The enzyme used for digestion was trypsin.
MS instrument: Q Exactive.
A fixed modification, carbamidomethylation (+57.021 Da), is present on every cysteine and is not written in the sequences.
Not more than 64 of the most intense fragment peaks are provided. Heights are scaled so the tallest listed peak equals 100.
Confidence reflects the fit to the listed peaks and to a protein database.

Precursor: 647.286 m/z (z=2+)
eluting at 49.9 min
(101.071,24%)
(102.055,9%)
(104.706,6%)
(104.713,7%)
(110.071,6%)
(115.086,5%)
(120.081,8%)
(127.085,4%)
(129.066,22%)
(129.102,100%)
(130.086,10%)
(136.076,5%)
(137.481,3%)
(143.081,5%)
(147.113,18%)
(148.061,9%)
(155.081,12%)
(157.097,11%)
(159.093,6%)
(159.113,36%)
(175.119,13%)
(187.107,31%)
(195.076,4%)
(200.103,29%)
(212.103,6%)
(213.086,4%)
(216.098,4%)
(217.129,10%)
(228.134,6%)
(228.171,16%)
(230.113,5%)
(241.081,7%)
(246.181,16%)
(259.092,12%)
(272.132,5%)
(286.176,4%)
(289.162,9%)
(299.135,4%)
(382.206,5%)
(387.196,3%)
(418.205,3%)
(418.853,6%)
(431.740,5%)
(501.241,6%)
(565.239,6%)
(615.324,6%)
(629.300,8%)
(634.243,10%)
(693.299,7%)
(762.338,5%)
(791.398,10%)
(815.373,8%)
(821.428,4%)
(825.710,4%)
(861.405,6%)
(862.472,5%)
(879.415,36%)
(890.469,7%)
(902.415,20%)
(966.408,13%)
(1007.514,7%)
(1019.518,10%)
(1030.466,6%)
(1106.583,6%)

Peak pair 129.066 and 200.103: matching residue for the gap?
The match is alanine (A): gap 71.037, residue mass 71.037.

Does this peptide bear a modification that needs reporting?
Affirmative: oxidation on M8.

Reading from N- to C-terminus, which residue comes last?
Arginine, R.

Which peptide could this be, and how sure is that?
GAAQSWQM(ox)ENR
Confidence in the match: 0.99
Lower-ranked matches: none

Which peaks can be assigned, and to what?
m/z 175.119: y1
m/z 289.162: y2
m/z 418.205: y3
m/z 565.239: y4
m/z 693.299: y5
m/z 966.408: y7
m/z 129.066: b2
m/z 200.103: b3
m/z 272.132: y2-NH3
m/z 501.241: y4-CH4SO
m/z 629.300: y5-CH4SO
m/z 902.415: y7-CH4SO
m/z 1030.466: y8-CH4SO
m/z 101.071: a2
m/z 102.055: imm(E)
m/z 159.093: imm(W)